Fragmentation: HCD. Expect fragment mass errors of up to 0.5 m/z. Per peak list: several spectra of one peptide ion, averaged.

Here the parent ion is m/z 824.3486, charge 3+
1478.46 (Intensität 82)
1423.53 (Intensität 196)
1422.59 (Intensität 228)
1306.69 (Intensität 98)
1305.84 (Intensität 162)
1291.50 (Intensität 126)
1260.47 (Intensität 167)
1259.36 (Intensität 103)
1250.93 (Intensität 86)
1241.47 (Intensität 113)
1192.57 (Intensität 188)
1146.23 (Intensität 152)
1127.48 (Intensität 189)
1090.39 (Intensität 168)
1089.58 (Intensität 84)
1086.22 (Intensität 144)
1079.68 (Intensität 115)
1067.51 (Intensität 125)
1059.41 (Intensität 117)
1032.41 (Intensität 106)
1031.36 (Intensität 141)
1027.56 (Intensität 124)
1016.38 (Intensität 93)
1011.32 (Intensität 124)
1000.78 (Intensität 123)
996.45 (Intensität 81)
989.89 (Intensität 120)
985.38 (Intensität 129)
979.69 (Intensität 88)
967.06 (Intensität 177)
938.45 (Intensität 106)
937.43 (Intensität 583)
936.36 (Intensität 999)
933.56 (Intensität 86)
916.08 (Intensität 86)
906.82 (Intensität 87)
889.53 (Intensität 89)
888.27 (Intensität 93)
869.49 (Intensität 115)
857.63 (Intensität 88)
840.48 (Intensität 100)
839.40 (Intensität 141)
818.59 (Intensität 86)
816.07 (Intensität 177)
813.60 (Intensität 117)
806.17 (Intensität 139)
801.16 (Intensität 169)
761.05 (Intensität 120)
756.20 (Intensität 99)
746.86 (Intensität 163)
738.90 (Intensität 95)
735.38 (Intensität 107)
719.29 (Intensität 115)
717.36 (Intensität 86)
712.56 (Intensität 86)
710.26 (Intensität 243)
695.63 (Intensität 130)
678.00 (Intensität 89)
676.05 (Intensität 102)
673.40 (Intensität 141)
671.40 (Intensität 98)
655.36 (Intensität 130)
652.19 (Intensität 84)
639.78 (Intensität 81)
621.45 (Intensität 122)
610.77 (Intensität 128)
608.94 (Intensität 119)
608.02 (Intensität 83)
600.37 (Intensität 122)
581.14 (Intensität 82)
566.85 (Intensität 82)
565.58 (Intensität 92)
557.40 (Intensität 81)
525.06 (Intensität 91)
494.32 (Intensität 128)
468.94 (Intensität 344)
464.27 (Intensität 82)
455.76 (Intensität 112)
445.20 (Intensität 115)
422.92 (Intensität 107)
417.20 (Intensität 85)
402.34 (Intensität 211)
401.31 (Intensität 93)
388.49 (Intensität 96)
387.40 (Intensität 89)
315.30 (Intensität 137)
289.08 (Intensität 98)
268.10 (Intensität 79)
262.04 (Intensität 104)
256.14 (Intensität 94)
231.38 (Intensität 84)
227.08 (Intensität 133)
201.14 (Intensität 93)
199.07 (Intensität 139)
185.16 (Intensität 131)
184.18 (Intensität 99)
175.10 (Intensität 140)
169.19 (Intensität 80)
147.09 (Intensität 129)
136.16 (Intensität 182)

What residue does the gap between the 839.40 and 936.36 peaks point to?
Taking the difference yields 96.96, in agreement with proline (P), residue mass 97.05.

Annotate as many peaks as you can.
m/z 175.10: y1 +R
m/z 494.32: y4 +SMT
m/z 710.26: y6 +SE
m/z 839.40: y7 +E
m/z 936.36: y8 +P
m/z 468.94: y8 2+
m/z 1059.41: b8
m/z 1259.36: b10 +SL
m/z 1422.59: b11 +Y
m/z 1241.47: b10-H2O
m/z 1089.58: b18-H2O 2+
m/z 1031.36: a8 or y9-H2O
m/z 818.59: precursor-H2O 3+
m/z 136.16: imm Y
m/z 937.43: y8 isotope
m/z 1423.53: b11 isotope

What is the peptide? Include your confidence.
#1 DDENWLC[Methylthio]HSLYLPESESMTR	near certain

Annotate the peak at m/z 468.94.
The identity of the m/z 468.94 peak is y8 2+: the last 8 residues (PESESMTR), charge 2+.

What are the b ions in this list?
b8, b10 and b11.

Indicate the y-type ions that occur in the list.
y1, y4, y6, y7 and y8.